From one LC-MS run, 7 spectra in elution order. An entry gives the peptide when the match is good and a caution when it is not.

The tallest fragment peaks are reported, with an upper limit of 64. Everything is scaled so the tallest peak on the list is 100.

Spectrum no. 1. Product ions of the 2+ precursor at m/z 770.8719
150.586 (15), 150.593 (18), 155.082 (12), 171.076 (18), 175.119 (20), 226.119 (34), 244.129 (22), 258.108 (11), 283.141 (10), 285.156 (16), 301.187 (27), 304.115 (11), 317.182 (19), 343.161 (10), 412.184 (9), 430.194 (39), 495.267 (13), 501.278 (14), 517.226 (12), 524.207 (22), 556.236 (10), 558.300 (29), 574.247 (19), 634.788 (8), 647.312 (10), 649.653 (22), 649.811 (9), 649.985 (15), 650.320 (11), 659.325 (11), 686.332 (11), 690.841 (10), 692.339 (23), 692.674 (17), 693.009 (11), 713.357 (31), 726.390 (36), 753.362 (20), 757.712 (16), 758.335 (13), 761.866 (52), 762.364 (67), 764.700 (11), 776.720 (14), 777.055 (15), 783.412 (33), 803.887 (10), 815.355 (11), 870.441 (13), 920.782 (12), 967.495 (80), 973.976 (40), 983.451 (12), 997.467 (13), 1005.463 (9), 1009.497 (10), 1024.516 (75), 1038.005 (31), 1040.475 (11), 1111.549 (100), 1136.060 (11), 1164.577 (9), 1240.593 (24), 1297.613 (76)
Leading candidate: DKGESGPSGPAGPTGAR
ID confidence: 0.99
Also possible: none close
Matched intensity: 60%
Cleavages seen: 12 of 16
From protein: Collagen alpha-1(I) chain (COL1A1, P02452)
Position in protein: 780-796
Species: Homo sapiens
Fragment matches: 155.08 -> internal-GP, 175.12 -> y1+, 226.12 -> b2-H2O+, 244.13 -> b2+, 283.14 -> b3-H2O+, 412.18 -> b4-H2O+, 430.19 -> b4+, 501.28 -> y5+, 517.23 -> b5+, 556.24 -> b6-H2O+, 558.30 -> y6+, 574.25 -> b6+, 713.36 -> y16++, 726.39 -> y8+, 758.34 -> b8+, 761.87 -> prec-H2O++, 762.36 -> prec-NH3++, 783.41 -> y9+, 815.36 -> b9+, 870.44 -> y10+, 967.50 -> y11+, 983.45 -> b11+, 1024.52 -> y12+, 1111.55 -> y13+, 1240.59 -> y14+, 1297.61 -> y15+

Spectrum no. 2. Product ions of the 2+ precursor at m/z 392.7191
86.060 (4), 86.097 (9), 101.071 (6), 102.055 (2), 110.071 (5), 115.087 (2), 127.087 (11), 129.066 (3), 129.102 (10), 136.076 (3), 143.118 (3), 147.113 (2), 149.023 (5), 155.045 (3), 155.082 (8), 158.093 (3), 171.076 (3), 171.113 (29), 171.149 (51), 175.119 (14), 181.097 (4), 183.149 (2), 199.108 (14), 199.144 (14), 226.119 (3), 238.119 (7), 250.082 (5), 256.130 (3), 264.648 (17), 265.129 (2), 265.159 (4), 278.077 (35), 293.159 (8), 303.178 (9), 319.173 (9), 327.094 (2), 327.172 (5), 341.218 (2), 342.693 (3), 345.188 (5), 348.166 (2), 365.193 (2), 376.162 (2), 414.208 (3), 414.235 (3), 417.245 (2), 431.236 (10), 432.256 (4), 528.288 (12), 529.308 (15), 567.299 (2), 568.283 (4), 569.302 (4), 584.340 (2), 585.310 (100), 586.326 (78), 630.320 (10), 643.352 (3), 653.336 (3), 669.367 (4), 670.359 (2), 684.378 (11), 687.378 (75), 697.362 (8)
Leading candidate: PTGPIGSR
ID confidence: 0.99
Also possible: none close
Matched intensity: 43%
Cleavages seen: 6 of 7
From protein: Collagen alpha-2(I) chain (COL1A2, P08123)
Position in protein: 602-609
Species: Homo sapiens
Fragment matches: 86.10 -> L/I immonium, 127.09 -> internal-GP-CO, 155.08 -> internal-GP, 158.09 -> y1-NH3+, 171.11 -> a2+, 175.12 -> y1+, 181.10 -> b2-H2O+, 199.11 -> b2+, 238.12 -> b3-H2O+, 256.13 -> b3+, 265.16 -> y5++, 319.17 -> y3+, 432.26 -> y4+, 529.31 -> y5+, 569.30 -> y6-NH3+, 586.33 -> y6+, 669.37 -> y7-H2O+, 670.36 -> y7-NH3+, 687.38 -> y7+

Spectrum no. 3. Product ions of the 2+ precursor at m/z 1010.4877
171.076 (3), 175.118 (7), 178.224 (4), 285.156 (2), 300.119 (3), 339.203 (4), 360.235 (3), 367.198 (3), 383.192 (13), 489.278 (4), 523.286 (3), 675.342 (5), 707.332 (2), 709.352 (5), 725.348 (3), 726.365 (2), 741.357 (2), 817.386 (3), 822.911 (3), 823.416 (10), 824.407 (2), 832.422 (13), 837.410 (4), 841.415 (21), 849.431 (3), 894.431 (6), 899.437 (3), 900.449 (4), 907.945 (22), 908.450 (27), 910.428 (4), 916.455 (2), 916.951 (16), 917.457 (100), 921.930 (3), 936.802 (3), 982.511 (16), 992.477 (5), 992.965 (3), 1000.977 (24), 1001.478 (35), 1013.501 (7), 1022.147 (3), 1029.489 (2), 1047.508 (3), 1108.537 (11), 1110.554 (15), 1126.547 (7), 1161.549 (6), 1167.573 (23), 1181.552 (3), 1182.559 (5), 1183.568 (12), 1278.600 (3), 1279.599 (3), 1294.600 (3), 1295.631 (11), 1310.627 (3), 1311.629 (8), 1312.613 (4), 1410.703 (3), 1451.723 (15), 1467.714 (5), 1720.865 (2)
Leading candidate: GEP(ox)GPVGVQGP(ox)P(ox)GPAGEEGKR
ID confidence: 0.35
Also possible: GEP(ox)GPVGVQGPP(ox)GP(ox)AGEEGKR 0.25; GEP(ox)GPVGVQGP(ox)PGP(ox)AGEEGKR 0.10
Fragment matches, taking the likeliest candidate: 171.08 -> internal-P(ox)G, 175.12 -> y1+, 285.16 -> internal-GVQ, 300.12 -> b3+, 360.24 -> y3+, 367.20 -> internal-P(ox)GPV, 489.28 -> y4+, 523.29 -> internal-P(ox)GPVGV, 675.34 -> y6+, 709.35 -> b8+, 823.42 -> y17-H2O++, 832.42 -> y17++, 837.41 -> b9+, 894.43 -> b10+, 900.45 -> y9+, 908.45 -> y19-H2O++, 917.46 -> y19++, 1001.48 -> prec-H2O++, 1013.50 -> y10+, 1108.54 -> y11-H2O+, 1126.55 -> y11+, 1183.57 -> y12+, 1294.60 -> y13-NH3+, 1311.63 -> y13+, 1410.70 -> y14+, 1467.71 -> y15+, 1720.87 -> y18+

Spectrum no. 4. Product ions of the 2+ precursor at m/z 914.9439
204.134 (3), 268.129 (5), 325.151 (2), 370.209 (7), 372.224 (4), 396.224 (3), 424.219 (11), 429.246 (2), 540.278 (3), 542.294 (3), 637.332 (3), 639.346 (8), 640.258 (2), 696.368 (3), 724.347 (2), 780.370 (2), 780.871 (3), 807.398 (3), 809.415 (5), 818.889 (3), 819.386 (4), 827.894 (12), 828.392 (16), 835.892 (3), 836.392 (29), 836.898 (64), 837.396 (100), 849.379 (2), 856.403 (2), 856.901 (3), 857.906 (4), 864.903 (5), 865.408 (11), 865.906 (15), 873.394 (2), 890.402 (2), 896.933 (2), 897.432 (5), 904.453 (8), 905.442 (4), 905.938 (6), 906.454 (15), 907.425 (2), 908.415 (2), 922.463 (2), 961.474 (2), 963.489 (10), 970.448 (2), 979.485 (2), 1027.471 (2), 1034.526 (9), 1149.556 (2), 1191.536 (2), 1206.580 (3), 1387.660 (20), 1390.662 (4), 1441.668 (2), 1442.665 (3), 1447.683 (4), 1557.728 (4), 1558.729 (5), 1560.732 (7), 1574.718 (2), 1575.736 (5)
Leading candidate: VGPP(ox)GPSGNAGP(ox)P(ox)GPP(ox)GPAGK
ID confidence: 0.65
Also possible: VGPP(ox)GP(ox)SGNAGPP(ox)GPP(ox)GPAGK 0.10
Fragment matches, taking the likeliest candidate: 204.13 -> y2+, 268.13 -> internal-GPP(ox), 325.15 -> internal-GPP(ox)G, 372.22 -> y4+, 396.22 -> a5+, 424.22 -> b5+, 429.25 -> y5+, 542.29 -> y6+, 639.35 -> y7+, 696.37 -> y8+, 809.42 -> y9+, 827.89 -> y19-H2O++, 828.39 -> y19-NH3++, 836.90 -> y19++, 837.40 -> y19++ iso1, 856.40 -> y20-H2O++, 856.90 -> y20-NH3++, 865.41 -> y20++, 865.91 -> y20++ iso1, 890.40 -> b11-NH3+, 905.44 -> y10-NH3+, 905.94 -> prec-H2O++, 907.43 -> b11+, 922.46 -> y10+, 979.49 -> y11+, 1387.66 -> y16-H2O+, 1557.73 -> y18-H2O+, 1558.73 -> y18-H2O+ iso1, 1575.74 -> y18+

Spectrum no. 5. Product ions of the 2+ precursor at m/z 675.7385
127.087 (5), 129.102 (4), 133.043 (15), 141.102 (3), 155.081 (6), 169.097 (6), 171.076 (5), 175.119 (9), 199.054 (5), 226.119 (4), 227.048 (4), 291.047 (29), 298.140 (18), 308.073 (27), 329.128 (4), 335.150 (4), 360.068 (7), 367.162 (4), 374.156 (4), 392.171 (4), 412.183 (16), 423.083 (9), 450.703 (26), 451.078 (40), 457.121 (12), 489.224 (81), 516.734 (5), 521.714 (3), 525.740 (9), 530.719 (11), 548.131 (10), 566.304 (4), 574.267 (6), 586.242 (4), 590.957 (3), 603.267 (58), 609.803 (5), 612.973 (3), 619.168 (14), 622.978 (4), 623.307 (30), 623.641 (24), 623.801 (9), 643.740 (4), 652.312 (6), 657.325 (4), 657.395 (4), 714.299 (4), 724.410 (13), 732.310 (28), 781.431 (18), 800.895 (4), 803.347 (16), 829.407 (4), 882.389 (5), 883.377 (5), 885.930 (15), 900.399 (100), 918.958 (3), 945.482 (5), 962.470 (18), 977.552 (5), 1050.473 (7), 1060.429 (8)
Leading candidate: C(pyrocam)M(ox)C(cam)PAENPGC(cam)R
ID confidence: 0.90
Also possible: none close
Matched intensity: 70%
Cleavages seen: 9 of 10
From protein: Fibulin-5 (FBLN5, Q9UBX5)
Position in protein: 332-342
Species: Homo sapiens
Fragment matches: 127.09 -> internal-PG-CO, 133.04 -> C(cam) immonium, 141.10 -> internal-PA-CO, 155.08 -> internal-PG, 169.10 -> internal-PA, 175.12 -> y1+, 227.05 -> b2-CH4SO+, 291.05 -> b2+, 298.14 -> internal-PAE, 308.07 -> internal-M(ox)C(cam), 329.13 -> internal-C(cam)PA, 335.15 -> y2+, 392.17 -> y3+, 412.18 -> internal-PAEN, 423.08 -> a3+, 450.70 -> y8++, 451.08 -> b3+, 489.22 -> y4+, 521.71 -> y9-H2O++, 530.72 -> y9++, 548.13 -> b4+, 586.24 -> y5-NH3+, 603.27 -> y5+, 619.17 -> b5+, 643.74 -> prec-CH4SO++, 714.30 -> y6-H2O+, 732.31 -> y6+, 803.35 -> y7+, 882.39 -> y8-H2O+, 883.38 -> y8-NH3+, 900.40 -> y8+, 1060.43 -> y9+

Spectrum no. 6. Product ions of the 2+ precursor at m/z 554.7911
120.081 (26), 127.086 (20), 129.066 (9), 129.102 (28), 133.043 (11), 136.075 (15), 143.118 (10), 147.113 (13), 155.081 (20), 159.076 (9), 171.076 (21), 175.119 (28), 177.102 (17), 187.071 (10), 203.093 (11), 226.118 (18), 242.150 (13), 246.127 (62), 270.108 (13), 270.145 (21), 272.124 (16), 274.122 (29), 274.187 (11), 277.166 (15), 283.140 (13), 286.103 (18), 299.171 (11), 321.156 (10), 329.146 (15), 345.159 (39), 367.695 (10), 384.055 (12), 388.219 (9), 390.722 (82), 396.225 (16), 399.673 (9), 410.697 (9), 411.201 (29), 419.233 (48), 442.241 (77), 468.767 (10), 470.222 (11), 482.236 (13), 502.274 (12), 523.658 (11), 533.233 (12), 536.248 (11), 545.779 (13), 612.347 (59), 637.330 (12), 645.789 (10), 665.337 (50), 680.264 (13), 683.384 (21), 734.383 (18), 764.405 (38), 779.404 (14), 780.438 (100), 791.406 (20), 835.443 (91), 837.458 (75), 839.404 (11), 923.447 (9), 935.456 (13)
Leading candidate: GDVGPAGLP(ox)GPR
ID confidence: 0.70
Also possible: none close
Fragment matches: 175.12 -> y1+, 226.12 -> internal-GPA, 242.15 -> internal-AGL, 272.12 -> b3+, 283.14 -> internal-GPAG, 329.15 -> b4+, 390.72 -> y8++, 419.23 -> y9++, 442.24 -> y4+, 468.77 -> y10++, 536.25 -> b7-H2O+, 612.35 -> y6+, 683.38 -> y7+, 780.44 -> y8+, 837.46 -> y9+

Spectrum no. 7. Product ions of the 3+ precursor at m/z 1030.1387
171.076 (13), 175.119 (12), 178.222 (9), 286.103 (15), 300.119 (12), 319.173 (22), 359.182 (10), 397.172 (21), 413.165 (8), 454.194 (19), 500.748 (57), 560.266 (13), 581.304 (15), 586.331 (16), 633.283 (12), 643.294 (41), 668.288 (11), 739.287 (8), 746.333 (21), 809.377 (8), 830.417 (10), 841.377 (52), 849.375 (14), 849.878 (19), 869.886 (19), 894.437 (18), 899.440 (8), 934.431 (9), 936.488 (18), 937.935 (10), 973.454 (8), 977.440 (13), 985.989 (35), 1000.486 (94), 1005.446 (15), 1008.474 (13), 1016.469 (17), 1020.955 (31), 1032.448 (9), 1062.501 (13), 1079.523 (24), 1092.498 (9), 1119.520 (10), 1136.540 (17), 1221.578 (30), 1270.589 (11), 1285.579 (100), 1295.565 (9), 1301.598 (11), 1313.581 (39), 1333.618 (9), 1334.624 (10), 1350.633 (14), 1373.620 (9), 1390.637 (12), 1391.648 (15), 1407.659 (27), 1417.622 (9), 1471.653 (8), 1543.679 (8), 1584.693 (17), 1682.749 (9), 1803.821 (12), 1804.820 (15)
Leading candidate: GPQGLQGQQGGAGP(ox)TGPP(ox)GEP(ox)GDP(ox)GPM(ox)GPIGSR
ID confidence: 0.25
Also possible: GPQGLQGQQGGAGP(ox)TGPP(ox)GEP(ox)GDP(ox)GP(ox)MGPIGSR 0.10
Fragment matches, taking the likeliest candidate: 171.08 -> internal-GP(ox), 175.12 -> y1+, 286.10 -> internal-P(ox)GD, 300.12 -> internal-P(ox)GE, 319.17 -> y3+, 397.17 -> internal-PP(ox)GE, 413.17 -> internal-P(ox)GEP(ox), 500.75 -> y10++, 581.30 -> b6+, 586.33 -> y6+, 643.29 -> y13++, 809.38 -> y17-CH4SO++, 830.42 -> y8+, 841.38 -> y17++, 869.89 -> y18++, 894.44 -> b9+, 934.43 -> b10-NH3+, 936.49 -> y10-CH4SO+, 1000.49 -> y10+, 1005.45 -> y21++, 1008.47 -> b11+, 1032.45 -> y22-NH3++, 1062.50 -> b12-NH3+, 1079.52 -> b12+, 1119.52 -> b13-NH3+, 1136.54 -> b13+, 1221.58 -> y13-CH4SO+, 1285.58 -> y13+, 1333.62 -> b15-NH3+, 1334.62 -> b15-NH3+ iso1, 1350.63 -> b15+, 1390.64 -> b16-NH3+, 1391.65 -> b16-NH3+ iso1, 1407.66 -> b16+, 1471.65 -> y15+, 1584.69 -> y16+, 1803.82 -> b20+, 1804.82 -> b20+ iso1

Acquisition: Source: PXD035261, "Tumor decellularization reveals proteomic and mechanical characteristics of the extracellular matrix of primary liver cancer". The sample is from Homo sapiens. The study characterizes the extracellular matrix of primary liver cancers (hepatocellular carcinoma and cholangiocarcinoma) by decellularizing tumor and adjacent liver tissue and profiling the matrix proteome, alongside mechanical testing. Tumor and adjacent non-tumor matrix scaffolds from patients were analyzed by label-free proteomics, some with repeat injections. Proteins were proteolysed with trypsin. Instrument = Orbitrap Fusion Lumos; fragmentation = HCD.